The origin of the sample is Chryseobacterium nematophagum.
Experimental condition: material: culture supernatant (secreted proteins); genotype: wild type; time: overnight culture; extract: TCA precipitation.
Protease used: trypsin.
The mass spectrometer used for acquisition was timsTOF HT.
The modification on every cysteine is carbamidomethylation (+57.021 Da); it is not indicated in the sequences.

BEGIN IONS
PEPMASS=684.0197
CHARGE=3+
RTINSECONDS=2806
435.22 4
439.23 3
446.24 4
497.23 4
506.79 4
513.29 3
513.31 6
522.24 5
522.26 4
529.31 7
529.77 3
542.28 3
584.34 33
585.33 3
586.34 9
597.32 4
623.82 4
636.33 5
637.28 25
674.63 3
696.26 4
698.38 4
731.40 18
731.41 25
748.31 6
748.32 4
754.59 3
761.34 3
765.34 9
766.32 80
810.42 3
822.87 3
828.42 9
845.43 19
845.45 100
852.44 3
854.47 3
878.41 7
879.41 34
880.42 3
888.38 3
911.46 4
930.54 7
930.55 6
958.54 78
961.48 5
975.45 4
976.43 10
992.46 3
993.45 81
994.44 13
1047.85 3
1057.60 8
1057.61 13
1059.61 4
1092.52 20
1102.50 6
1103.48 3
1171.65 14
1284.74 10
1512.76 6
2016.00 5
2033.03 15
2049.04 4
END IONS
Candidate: KGDVLAFNIVNIQ[Deamidated]DSSSNK (near certain, 99%)
Modifications: deamidation on Q13; Calculated monoisotopic mass: 2049.0378 Da; Precursor mass error: -0.3 ppm; Cleavages seen: 11 of 18; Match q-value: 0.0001; Organism: Chryseobacterium nematophagum; Neutral mass: 2049.037 Da; Order not shown by the fragments: G2-L5, D14-S15, S16-K19
Fragment annotation: 845.45 b8 | 993.45 y9 | 766.32 y7 | 958.54 b9 | 879.41 y8 | 584.34 b6 | 637.28 y6 | 731.41 b7 | 1092.52 y10 | 1171.65 b11 | 1284.74 b12 | 976.43 y9-NH3 | 828.42 b8-NH3 | 586.34 b11++ | 1057.60 b10 | 930.54 a9 | 529.31 b10++ | 748.31 y7-H2O | 513.31 b5 | 961.48 y18++ | 497.23 y9++ | 435.22 y4 | 446.24 int LAFN | 698.38 b13-H2O++ | 975.45 y9-H2O